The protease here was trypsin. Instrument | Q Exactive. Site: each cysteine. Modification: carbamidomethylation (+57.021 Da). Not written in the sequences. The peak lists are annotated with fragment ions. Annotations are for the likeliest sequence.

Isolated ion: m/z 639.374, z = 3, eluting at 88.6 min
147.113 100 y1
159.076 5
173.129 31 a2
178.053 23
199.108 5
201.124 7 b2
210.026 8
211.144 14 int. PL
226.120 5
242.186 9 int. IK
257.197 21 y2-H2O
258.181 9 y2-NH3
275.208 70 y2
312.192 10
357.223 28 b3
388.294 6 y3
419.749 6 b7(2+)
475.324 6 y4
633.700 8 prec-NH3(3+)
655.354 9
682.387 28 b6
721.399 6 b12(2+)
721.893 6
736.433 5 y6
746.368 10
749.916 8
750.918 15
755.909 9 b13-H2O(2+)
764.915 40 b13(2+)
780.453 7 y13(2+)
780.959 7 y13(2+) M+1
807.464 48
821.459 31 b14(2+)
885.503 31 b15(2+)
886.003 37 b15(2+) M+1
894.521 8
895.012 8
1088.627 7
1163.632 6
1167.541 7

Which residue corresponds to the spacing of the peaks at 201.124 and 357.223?
Spacing 156.099 -> arginine (R), residue mass 156.101.

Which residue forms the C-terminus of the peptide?
Lysine (K).

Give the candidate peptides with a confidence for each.
SLRPLDRQTIFNSIKK (near certain)

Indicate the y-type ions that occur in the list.
y1, y2, y3, y4, y6 and y13.

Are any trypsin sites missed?
The chain stayed uncut after R7 and K15, which makes 2.

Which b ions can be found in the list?
b2, b3, b6, b7, b12, b13, b14 and b15.

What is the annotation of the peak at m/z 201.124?
The peak at m/z 201.124 comes from b2, that is, the first 2 residues (SL), charge 1+.